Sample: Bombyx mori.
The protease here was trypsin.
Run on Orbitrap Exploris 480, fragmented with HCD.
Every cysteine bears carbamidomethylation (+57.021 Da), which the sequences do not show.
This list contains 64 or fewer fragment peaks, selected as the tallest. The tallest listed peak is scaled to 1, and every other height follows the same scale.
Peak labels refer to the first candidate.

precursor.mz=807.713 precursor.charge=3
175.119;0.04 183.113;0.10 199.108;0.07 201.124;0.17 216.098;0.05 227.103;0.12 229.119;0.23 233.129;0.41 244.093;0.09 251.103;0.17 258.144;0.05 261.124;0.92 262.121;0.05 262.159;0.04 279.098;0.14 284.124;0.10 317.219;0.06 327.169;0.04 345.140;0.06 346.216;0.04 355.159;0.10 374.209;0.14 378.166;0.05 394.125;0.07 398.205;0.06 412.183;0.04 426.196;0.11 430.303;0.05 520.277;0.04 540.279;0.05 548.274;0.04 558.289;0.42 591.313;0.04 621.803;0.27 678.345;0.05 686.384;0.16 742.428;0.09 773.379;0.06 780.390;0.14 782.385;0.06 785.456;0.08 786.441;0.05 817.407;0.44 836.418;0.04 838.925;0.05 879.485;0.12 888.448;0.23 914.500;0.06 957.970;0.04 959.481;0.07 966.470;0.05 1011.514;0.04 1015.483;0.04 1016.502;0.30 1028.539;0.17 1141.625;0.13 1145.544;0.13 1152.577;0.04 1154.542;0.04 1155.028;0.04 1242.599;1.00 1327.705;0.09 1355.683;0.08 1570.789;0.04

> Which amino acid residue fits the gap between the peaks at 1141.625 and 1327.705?
The distance between the peaks is 186.080, which fits the residue mass of tryptophan (W), 186.079.

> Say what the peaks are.
201.124 [a2], 229.119 [b2], 258.144 [y2-H2O], 345.140 [internal DQT], 394.125 [internal DYD], 412.183 [internal PNAE], 540.279 [y5-H2O], 558.289 [y5], 686.384 [y6], 785.456 [y7], 836.418 [y14++], 914.500 [y8], 957.970 [y16++], 1011.514 [y9-NH3], 1015.483 [y17++], 1028.539 [y9], 1141.625 [y10], 1327.705 [y11], 1570.789 [y13]

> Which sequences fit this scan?
IDYDDQTNEWLNEVKPNAEK, firm

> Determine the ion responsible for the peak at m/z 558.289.
The peak at m/z 558.289 is assigned to y5, which represents the last 5 residues (PNAEK), charge 1+.